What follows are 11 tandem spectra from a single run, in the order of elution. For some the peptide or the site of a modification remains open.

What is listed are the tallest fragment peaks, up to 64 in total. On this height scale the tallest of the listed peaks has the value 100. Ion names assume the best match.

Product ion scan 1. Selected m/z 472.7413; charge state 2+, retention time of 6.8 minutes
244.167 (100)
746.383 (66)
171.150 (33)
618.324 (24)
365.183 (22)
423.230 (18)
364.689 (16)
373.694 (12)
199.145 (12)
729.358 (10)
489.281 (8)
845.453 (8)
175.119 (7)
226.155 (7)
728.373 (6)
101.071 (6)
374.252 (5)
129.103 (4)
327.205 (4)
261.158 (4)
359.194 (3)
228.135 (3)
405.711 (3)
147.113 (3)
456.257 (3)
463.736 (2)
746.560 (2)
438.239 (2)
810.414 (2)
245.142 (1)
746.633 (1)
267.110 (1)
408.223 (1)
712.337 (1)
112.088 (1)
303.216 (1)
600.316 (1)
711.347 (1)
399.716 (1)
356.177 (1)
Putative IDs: no reliable match
Some peaks fit a peptide that may have been co-isolated: VVQEDAKR (2+, m/z 472.76): y1 175.119, b2 199.145, y2 303.216, b3 327.205, y3 374.252, y4 489.281, y5 618.324, y6 746.383, y7 845.453

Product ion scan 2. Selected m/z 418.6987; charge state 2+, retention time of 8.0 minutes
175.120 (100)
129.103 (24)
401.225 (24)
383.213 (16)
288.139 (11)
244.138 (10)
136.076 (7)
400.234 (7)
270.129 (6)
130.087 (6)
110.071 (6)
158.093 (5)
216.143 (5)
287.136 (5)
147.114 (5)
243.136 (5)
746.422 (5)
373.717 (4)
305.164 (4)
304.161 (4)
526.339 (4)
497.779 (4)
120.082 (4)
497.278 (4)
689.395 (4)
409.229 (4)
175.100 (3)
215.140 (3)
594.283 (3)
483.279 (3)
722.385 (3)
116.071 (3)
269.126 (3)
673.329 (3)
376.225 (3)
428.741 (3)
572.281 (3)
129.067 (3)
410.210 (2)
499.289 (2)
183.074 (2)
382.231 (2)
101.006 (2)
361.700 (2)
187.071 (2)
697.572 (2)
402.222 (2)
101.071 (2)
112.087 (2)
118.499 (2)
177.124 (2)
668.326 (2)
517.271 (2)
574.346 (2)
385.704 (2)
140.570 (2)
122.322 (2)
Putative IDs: not identified

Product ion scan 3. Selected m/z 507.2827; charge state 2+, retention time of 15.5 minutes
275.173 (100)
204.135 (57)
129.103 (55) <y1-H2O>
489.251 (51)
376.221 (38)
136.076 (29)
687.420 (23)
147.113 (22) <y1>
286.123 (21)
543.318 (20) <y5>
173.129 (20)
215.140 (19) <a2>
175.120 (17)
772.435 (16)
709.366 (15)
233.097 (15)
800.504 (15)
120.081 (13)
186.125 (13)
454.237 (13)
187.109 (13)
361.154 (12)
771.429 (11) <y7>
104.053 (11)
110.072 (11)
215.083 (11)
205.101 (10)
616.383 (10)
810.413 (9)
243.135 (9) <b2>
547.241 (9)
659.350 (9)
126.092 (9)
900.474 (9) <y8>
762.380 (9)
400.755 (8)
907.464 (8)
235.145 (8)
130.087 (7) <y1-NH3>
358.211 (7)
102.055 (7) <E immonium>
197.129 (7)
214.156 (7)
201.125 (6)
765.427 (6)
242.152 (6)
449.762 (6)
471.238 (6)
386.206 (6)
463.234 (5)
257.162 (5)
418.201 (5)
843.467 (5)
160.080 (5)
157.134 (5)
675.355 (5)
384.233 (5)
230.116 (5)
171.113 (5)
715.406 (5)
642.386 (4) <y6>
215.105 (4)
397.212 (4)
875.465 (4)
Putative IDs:
1. IEEVPAVEK (probable)

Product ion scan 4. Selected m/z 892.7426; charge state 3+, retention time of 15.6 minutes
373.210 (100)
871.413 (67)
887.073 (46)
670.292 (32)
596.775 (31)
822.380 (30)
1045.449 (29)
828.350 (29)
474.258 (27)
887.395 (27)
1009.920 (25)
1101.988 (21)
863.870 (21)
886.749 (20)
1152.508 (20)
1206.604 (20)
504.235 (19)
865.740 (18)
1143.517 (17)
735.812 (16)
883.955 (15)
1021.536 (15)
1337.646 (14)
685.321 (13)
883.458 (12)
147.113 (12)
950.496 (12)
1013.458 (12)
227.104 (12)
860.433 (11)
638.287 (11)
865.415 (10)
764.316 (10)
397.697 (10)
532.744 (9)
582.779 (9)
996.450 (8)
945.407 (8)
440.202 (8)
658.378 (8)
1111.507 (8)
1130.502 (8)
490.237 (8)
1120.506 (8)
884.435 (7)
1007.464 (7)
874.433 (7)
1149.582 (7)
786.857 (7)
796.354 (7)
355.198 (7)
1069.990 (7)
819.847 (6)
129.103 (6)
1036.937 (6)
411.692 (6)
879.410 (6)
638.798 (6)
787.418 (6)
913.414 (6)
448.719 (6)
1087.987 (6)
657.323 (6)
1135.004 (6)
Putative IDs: no reliable match

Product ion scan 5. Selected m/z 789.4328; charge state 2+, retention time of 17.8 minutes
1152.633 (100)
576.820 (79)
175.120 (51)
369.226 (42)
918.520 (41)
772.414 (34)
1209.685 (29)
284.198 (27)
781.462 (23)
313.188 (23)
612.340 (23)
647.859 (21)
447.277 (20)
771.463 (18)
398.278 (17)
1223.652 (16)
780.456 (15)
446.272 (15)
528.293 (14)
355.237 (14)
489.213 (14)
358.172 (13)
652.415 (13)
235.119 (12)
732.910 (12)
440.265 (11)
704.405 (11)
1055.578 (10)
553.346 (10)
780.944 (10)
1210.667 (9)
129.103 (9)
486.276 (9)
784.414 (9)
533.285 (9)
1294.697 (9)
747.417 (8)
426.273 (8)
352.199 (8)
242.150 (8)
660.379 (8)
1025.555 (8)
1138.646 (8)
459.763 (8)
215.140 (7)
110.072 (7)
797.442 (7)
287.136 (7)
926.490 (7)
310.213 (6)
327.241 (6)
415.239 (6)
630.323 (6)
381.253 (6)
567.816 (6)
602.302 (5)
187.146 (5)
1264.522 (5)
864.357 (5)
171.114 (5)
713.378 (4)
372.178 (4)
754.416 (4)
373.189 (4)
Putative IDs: unassigned

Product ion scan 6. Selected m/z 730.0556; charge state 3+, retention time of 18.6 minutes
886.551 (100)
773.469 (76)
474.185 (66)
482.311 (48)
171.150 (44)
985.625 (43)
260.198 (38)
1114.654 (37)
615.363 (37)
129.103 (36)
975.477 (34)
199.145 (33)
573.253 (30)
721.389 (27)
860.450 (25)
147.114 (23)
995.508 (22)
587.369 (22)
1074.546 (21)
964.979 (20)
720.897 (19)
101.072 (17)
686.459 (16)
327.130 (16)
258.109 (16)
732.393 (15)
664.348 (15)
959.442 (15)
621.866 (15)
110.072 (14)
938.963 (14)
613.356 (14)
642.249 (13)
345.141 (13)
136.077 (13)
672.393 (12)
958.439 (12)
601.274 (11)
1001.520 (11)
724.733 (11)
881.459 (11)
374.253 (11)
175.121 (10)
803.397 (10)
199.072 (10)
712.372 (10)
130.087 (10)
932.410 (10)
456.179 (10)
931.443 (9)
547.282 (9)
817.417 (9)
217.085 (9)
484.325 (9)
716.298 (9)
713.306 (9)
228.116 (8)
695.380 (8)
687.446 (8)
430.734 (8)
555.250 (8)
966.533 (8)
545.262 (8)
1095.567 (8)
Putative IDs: unidentified

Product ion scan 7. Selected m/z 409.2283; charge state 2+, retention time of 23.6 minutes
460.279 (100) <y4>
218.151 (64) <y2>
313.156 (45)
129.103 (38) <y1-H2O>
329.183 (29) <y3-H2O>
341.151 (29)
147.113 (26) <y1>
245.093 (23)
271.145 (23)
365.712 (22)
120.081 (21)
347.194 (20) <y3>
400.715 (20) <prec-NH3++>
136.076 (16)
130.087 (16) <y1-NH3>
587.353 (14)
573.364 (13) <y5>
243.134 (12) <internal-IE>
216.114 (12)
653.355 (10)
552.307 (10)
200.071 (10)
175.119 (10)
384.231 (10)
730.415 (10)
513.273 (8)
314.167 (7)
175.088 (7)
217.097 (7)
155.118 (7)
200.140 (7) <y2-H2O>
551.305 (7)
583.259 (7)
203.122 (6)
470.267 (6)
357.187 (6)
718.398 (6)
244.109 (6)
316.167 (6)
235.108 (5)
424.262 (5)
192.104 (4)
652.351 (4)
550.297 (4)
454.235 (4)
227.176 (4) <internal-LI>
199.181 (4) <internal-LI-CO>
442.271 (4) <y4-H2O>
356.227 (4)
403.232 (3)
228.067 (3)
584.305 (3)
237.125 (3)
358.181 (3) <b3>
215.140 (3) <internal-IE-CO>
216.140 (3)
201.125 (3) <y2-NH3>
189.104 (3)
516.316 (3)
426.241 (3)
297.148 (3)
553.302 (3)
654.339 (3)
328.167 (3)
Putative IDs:
1. (ac)-MALIEAK (probable)

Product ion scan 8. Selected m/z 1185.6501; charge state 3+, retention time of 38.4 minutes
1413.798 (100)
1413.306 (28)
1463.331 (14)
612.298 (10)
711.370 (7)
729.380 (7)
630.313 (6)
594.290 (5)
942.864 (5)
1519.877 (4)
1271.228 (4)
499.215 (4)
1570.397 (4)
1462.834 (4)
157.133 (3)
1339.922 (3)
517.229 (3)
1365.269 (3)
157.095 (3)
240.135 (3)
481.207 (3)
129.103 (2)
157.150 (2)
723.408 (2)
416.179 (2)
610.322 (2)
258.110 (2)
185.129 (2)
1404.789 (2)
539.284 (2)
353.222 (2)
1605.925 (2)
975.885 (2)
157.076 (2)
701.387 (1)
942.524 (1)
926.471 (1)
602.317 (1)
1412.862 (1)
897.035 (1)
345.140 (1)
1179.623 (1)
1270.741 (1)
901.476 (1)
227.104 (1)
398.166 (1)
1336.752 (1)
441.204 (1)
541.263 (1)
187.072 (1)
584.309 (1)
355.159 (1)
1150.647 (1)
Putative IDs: not identified

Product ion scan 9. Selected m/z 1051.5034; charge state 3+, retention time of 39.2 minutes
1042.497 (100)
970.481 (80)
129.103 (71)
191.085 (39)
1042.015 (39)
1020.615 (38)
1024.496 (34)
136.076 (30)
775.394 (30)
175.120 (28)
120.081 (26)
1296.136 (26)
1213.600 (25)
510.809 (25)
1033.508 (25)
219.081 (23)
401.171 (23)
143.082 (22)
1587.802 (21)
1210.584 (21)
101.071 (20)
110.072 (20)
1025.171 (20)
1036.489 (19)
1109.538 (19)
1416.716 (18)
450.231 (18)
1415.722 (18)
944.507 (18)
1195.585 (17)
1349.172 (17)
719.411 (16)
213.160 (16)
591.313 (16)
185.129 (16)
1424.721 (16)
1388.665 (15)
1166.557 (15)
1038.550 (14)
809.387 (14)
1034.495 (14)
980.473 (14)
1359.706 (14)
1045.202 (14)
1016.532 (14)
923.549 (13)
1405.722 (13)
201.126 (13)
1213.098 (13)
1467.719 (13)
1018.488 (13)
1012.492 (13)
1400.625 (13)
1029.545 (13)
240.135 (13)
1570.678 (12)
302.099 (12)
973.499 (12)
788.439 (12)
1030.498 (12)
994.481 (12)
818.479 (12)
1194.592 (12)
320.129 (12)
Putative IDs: unidentified

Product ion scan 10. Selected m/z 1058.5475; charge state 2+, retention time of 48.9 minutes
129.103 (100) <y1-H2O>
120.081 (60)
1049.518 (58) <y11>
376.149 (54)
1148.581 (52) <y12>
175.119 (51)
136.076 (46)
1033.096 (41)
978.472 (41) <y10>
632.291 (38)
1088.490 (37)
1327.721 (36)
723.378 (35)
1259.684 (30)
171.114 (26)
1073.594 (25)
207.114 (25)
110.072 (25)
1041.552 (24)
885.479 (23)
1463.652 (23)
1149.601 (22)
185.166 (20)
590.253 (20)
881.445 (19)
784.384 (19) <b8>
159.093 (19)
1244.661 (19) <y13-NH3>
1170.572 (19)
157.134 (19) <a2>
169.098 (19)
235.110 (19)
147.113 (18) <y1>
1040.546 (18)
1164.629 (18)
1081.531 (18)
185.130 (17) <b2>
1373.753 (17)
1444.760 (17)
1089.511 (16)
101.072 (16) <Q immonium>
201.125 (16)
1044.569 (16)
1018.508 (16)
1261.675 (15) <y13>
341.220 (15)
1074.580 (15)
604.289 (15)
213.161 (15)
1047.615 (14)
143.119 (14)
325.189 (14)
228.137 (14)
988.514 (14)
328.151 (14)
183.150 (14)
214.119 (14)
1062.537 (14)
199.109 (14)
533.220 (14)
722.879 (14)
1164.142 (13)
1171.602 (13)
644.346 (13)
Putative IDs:
1. LAEGQGLDAIVAGMGMVAEGVK (probable)

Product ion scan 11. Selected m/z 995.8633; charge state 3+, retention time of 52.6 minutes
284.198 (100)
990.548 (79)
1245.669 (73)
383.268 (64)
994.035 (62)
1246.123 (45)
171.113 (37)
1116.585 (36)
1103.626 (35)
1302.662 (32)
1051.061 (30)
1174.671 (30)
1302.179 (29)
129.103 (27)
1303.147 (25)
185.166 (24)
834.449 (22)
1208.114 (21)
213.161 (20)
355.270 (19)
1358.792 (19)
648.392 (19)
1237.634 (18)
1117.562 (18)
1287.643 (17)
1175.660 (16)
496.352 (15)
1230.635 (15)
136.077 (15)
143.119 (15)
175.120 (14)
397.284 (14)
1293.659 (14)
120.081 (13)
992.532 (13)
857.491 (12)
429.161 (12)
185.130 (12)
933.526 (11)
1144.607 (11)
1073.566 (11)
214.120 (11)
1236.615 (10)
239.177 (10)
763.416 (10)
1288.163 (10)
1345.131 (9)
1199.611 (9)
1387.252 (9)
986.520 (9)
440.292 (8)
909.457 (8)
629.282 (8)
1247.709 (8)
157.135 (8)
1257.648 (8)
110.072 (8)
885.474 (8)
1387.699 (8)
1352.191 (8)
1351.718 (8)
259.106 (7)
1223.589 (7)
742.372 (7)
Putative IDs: none found

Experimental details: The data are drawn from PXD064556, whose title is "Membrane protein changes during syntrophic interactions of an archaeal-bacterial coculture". Organisms in this study: Nitratidesulfovibrio vulgaris str. Hildenborough and Methanococcus maripaludis S2. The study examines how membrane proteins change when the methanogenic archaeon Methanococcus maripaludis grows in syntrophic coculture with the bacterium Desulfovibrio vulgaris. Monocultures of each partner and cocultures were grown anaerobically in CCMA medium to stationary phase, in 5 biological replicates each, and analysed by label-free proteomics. Experimental condition: material: whole cells; medium: CCMA medium, anaerobic, 37 °C; time: stationary phase. Digest: trypsin. Precursors were fragmented using HCD; instrument: Orbitrap Exploris 480.